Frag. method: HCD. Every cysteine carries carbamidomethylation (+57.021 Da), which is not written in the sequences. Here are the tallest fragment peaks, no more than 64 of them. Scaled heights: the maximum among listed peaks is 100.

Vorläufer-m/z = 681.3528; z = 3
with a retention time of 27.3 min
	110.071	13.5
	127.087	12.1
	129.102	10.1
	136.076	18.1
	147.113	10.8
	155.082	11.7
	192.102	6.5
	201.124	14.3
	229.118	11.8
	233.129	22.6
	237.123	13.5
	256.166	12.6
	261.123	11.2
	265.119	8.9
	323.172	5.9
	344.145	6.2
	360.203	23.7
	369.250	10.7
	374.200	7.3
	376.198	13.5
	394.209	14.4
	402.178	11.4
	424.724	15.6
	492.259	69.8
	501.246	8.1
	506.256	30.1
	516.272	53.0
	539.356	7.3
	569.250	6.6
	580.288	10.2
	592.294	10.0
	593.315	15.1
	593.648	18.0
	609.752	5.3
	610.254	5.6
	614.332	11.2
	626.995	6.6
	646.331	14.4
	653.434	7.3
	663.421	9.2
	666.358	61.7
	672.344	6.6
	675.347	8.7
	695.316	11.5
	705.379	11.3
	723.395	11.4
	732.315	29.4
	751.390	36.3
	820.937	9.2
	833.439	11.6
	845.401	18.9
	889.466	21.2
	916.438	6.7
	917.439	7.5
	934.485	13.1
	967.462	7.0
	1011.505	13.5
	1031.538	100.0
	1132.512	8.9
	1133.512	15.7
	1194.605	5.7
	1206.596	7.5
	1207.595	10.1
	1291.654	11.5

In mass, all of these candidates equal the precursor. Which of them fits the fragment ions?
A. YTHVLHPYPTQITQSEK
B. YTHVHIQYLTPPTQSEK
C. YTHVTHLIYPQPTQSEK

Option A.

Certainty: 0.99
Peak annotations: y1 = 147.11 | y5 = 592.29 | y6 = 705.38 | y7 = 833.44 | y8 = 934.49 | y9 = 1031.54 | y9²⁺ = 516.27 | y10 = 1194.61 | y11 = 1291.65 | y11²⁺ = 646.33 | y14²⁺ = 820.94 | y15²⁺ = 889.47 | y15³⁺ = 593.32 | y16³⁺ = 627.00 | b2 = 265.12 | b3 = 402.18 | b4 = 501.25 | b5 = 614.33 | b6 = 751.39 | b6²⁺ = 376.20 | b7²⁺ = 424.72 | b8 = 1011.51 | b8²⁺ = 506.26 | y1-H2O = 129.10 | a2 = 237.12 | a6 = 723.40 | precursor-H2O³⁺ = 675.35 | PY-CO internal = 233.13 | PY internal = 261.12 | H immonium = 110.07 | Y immonium = 136.08 | y15³⁺ 13C = 593.65